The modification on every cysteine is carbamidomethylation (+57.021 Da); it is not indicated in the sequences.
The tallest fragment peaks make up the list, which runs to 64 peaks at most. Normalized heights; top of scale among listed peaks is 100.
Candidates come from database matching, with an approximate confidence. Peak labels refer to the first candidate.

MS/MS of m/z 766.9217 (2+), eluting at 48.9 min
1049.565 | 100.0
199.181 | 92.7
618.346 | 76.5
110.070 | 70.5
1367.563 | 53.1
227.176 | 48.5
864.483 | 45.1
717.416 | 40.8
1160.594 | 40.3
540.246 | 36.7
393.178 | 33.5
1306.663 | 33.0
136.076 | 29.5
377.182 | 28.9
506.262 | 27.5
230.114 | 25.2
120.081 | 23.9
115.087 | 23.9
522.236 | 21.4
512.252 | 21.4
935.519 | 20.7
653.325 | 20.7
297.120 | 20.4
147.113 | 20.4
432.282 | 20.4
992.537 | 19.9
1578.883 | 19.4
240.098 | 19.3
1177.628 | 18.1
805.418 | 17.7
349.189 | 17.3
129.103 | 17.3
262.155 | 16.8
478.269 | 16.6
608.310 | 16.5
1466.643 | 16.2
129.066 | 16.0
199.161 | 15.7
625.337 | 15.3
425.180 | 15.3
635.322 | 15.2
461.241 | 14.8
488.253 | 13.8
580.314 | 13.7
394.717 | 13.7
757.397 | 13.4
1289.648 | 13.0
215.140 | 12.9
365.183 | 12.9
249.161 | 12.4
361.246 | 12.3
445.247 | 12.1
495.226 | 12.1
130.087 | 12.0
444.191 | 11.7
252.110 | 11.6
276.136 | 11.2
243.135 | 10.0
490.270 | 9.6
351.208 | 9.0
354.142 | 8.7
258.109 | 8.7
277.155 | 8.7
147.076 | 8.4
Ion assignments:
m/z 120.081: imm F
m/z 129.066: GA internal
m/z 129.103: y1-H2O
m/z 130.087: y1-NH3
m/z 147.113: y1
m/z 199.181: a2
m/z 215.140: TI internal
m/z 227.176: b2
m/z 230.114: EQ-CO internal
m/z 240.098: EQ-H2O internal
m/z 243.135: IE internal
m/z 258.109: EQ internal
m/z 276.136: GAF internal
m/z 361.246: y3
m/z 432.282: y4
m/z 580.314: b6-H2O
m/z 618.346: y6
m/z 717.416: y7
m/z 864.483: y8
m/z 935.519: y9
m/z 992.537: y10
m/z 1049.565: y11
m/z 1160.594: y12-NH3
m/z 1177.628: y12
m/z 1289.648: y13-NH3
m/z 1306.663: y13
Proposed sequence: LIEQGGAFVGEATIK (confidence 99%)
PTMs: none | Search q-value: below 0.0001 | Protein match: Tyrosine--tRNA ligase (tyrS, A0A0B7H1I0)

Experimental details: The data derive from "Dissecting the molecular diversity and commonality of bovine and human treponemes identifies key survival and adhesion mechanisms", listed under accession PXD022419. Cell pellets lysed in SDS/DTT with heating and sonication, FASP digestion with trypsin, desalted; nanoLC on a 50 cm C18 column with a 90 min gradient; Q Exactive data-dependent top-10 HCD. Recorded for this sample: organism: Treponema phagedenis; material: cell pellet. Protein digestion was performed with trypsin. Instrument: Q Exactive.